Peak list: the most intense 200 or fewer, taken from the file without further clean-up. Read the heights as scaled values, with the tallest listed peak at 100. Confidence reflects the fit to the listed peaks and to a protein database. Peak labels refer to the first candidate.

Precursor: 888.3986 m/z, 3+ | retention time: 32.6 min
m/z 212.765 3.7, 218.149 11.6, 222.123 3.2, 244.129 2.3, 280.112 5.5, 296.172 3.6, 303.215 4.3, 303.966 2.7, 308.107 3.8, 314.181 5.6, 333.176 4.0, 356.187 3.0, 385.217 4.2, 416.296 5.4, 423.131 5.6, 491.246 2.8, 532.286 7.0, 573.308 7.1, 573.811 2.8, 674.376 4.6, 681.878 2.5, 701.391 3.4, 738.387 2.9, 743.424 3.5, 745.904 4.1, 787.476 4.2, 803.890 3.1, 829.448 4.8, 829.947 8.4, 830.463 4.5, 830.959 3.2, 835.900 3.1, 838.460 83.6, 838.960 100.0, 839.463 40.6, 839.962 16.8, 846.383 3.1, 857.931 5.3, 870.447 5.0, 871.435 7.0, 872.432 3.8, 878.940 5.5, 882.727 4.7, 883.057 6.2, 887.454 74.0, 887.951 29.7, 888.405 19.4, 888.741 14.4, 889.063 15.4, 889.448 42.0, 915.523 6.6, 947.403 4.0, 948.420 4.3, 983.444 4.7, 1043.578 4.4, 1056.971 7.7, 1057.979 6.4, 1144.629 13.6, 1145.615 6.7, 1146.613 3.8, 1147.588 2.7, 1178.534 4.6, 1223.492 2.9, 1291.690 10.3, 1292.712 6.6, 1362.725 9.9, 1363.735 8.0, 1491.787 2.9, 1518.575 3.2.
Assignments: 218.149: y2 | 333.176: y3 | 491.246: y5 | 701.391: y7 | 1145.615: y10 | 573.308: y10^2+ | 983.444: y17^2+ | 1056.971: y18^2+ | 1178.534: y20^2+ | 308.107: b2 | 423.131: b3 | 1518.575: b12 | 280.112: a2 | 882.727: prec-NH3^3+ | 573.811: y10^2+ M+1 | 883.057: prec-NH3^3+ M+1 | 1146.613: y10 M+1
Ranking:
- C(+57.02)FDKFC(+57.02)ANTC(+57.02)VDC(+57.02)RKPISADAK 90%
PTMs: carbamidomethylation on C1, carbamidomethylation on C6, carbamidomethylation on C10 and carbamidomethylation on C13 | Chemical formula: C110H175N33O36S4 | Error: -0.8 ppm | Matched intensity: 12% | Bond coverage: 9 of 21 | Order not fixed by the main ion series: C1-F2, C6-D12, C13-K15, P16-I17, S18-A19, A21-K22

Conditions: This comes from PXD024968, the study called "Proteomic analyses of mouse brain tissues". Biological source: Mus musculus. Protease: trypsin. These are HCD spectra acquired on Q Exactive HF.